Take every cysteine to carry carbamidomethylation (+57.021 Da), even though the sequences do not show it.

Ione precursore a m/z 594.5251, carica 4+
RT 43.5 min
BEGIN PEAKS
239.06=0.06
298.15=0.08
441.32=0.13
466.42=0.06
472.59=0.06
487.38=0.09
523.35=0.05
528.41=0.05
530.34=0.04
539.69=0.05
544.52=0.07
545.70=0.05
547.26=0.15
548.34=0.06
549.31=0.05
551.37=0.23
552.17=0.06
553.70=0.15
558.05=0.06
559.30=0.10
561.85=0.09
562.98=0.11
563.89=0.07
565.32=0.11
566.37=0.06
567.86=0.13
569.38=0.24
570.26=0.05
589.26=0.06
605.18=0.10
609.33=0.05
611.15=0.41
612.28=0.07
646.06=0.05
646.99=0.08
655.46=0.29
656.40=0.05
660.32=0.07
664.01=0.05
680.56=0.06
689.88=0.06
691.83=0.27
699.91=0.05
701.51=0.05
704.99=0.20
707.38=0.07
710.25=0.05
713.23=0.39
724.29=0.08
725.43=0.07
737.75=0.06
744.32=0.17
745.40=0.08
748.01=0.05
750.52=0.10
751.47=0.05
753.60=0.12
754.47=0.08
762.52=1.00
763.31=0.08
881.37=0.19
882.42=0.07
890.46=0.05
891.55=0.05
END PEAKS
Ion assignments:
mz,ion
239.06,b(2)
441.32,y(6)^2
551.37,y(13)^3
605.18,y(9)^2
611.15,b(5)
612.28,b(5) iso1
655.46,y(10)^2
704.99,y(11)^2
713.23,y(17)^3
724.29,b(6)
744.32,y(5)
745.40,y(5) iso1
748.01,b(13)^2
762.52,y(12)^2
881.37,y(6)
882.42,y(6) iso1
Plausible peptides:
1) THM(ox)QD(-h2o)LKDVTNNVHYENYR (70%)
2) T(-h2o)HM(ox)QDLKDVTNNVHYENYR (15%)
Too few site-determining ions to place the modification firmly.
Measured neutral mass: 2374.071 Da

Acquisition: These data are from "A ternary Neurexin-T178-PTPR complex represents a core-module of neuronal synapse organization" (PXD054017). Species in the dataset: Mus musculus and Rattus norvegicus. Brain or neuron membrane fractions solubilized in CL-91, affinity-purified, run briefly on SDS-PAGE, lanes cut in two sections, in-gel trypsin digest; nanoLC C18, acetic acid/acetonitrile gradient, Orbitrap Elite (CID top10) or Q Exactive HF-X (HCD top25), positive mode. The protease used was trypsin. Ion dissociation was performed by CID. Fragment masses are of low resolution, good to about 0.5 m/z.